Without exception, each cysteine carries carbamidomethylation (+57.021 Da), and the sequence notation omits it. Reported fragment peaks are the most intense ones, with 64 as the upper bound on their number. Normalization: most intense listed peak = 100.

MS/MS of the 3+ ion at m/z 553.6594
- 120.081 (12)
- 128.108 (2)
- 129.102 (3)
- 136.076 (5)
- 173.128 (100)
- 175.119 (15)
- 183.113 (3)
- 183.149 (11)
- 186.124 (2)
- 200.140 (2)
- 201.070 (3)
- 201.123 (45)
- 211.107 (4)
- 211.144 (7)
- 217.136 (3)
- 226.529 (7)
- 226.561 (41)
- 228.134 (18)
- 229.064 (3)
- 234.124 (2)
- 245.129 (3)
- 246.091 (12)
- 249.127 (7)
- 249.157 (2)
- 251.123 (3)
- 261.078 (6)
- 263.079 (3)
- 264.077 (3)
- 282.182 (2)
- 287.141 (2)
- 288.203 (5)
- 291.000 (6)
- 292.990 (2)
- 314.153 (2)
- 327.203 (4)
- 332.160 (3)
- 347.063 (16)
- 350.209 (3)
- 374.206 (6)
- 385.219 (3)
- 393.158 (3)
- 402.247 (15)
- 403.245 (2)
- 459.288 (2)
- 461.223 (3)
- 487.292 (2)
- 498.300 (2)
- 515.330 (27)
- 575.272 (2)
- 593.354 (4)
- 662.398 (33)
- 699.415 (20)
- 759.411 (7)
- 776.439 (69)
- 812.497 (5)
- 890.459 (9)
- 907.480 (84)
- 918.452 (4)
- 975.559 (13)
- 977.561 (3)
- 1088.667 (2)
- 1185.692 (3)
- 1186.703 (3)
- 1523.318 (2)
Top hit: LNVFPIYLPALKDR
P(correct): 99%
Mods: none
Molecular formula: C80H127N19O19
Calculated monoisotopic mass: 1657.9556 Da
Matched intensity: 16%
Backbone bonds with an ion: 7 of 13
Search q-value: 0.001
Precursor neutral mass: 1657.956 Da
Order taken from the database: L1-N2, P5-I6, P9-D13
Peak labels:
- 120.081 (12) imm. F
- 128.108 (2) none
- 129.102 (3) none
- 136.076 (5) imm. Y
- 173.128 (100) none
- 175.119 (15) y1
- 183.113 (3) none
- 183.149 (11) none
- 186.124 (2) none
- 200.140 (2) a2
- 201.070 (3) none
- 201.123 (45) none
- 211.107 (4) b2-NH3
- 211.144 (7) none
- 217.136 (3) none
- 226.529 (7) none
- 226.561 (41) none
- 228.134 (18) b2
- 229.064 (3) none
- 234.124 (2) none
- 245.129 (3) none
- 246.091 (12) none
- 249.127 (7) none
- 249.157 (2) none
- 251.123 (3) none
- 261.078 (6) none
- 263.079 (3) none
- 264.077 (3) none
- 282.182 (2) none
- 287.141 (2) none
- 288.203 (5) none
- 291.000 (6) none
- 292.990 (2) none
- 314.153 (2) none
- 327.203 (4) b3
- 332.160 (3) none
- 347.063 (16) none
- 350.209 (3) y6++
- 374.206 (6) none
- 385.219 (3) none
- 393.158 (3) none
- 402.247 (15) none
- 403.245 (2) none
- 459.288 (2) none
- 461.223 (3) none
- 487.292 (2) none
- 498.300 (2) none
- 515.330 (27) none
- 575.272 (2) none
- 593.354 (4) y10++
- 662.398 (33) none
- 699.415 (20) y6
- 759.411 (7) none
- 776.439 (69) none
- 812.497 (5) y7
- 890.459 (9) none
- 907.480 (84) none
- 918.452 (4) none
- 975.559 (13) y8
- 977.561 (3) none
- 1088.667 (2) none
- 1185.692 (3) y10
- 1186.703 (3) y10 isotope
- 1523.318 (2) none

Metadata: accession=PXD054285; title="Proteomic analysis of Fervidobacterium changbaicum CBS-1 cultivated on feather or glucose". Sample source (organism): Fervidobacterium changbaicum. The sample: strain: CBS-1; genome: CP026721. Protease: trypsin. Tandem mass spectra were obtained on Orbitrap Exploris 480.